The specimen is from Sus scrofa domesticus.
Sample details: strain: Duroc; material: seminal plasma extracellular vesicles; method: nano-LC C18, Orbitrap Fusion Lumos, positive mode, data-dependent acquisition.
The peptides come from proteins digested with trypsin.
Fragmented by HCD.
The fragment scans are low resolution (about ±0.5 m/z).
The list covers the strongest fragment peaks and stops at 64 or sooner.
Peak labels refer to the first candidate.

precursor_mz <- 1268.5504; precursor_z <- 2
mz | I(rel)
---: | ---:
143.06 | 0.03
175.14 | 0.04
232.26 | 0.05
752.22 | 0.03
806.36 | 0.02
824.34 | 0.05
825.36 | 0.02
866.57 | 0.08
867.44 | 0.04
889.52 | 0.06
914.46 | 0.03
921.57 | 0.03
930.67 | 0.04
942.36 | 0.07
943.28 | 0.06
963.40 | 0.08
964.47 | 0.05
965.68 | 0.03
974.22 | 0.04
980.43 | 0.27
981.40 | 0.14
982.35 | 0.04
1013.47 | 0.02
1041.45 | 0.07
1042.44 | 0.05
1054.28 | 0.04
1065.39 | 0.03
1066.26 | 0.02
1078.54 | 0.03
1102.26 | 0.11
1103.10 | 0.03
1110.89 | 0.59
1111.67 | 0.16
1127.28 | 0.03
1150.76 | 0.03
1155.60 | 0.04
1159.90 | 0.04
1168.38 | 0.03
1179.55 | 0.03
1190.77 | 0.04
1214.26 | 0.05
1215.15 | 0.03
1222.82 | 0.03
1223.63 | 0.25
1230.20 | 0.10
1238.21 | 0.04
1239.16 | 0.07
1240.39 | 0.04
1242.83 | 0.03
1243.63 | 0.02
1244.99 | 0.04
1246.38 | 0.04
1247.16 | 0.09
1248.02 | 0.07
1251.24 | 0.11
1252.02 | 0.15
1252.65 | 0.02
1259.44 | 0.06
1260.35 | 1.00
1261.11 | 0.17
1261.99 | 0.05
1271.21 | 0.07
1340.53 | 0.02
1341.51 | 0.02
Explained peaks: 1260.35 (p-NH3 2+), 1110.89 (y19 2+), 980.43 (y8), 981.40 (y8 isotope), 963.40 (y8-NH3), 1041.45 (b10), 942.36 (b9), 232.26 (y2), 1042.44 (b10 isotope), 964.47 (y8-NH3 isotope), 175.14 (y1), 1155.60 (b11), 914.46 (a9), 1078.54 (y9-NH3), 1179.55 (y10-NH3), 1013.47 (a10), 1340.53 (b13), 1341.51 (b13 isotope)
What it could be: {"GGSDLC(cam)SQHVNGQTDNFGNC(cam)RGR": "99%"}
Intensity explained: 49%
Bonds covered: 8 of 22
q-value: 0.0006
Order not fixed by the main ion series: G1-D4, L5-H9, G12-Q13, T14-D15, N16-R21